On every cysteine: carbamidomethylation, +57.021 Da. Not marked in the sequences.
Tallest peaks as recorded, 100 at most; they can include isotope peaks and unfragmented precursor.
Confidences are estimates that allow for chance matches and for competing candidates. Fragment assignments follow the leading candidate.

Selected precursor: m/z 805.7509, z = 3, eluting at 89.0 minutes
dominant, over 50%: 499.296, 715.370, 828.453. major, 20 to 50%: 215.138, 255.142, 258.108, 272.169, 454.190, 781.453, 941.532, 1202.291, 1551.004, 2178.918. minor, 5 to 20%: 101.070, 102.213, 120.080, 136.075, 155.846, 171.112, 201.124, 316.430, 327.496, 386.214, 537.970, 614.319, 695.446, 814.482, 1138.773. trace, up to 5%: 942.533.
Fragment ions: 499.296 y4, 715.370 y6, 828.453 y7, 215.138 a2, 941.532 y8, 454.190 b4-18, 255.142 y2-17, 272.169 y2, 258.108 int. QE, 614.319 y5, 136.075 imm. Y, 386.214 y3, 101.070 imm. Q, 171.112 int. GL, 942.533 y8 M+1
Sequence: EINDALYEGLQEVLLTDINPR
Match confidence: 90%
Next best: nothing close
PTMs: none
Formula: C106H171N27O37
Calculated mass: 2414.2329 Da
Error: -0.8 ppm
Explained intensity: 69%
Protein match: FAD-binding PCMH-type domain-containing protein (HMPREF9195_01261, A0AA87NS94)
Residues: 242-262
Measured neutral mass: 2414.231 Da
Order not shown by the fragments: E1-V13, P20-R21

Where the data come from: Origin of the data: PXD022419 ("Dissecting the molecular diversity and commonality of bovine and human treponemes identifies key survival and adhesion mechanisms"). Conditions of this sample: material: cell pellet. Proteolytic enzyme: trypsin. MS/MS acquired on Q Exactive.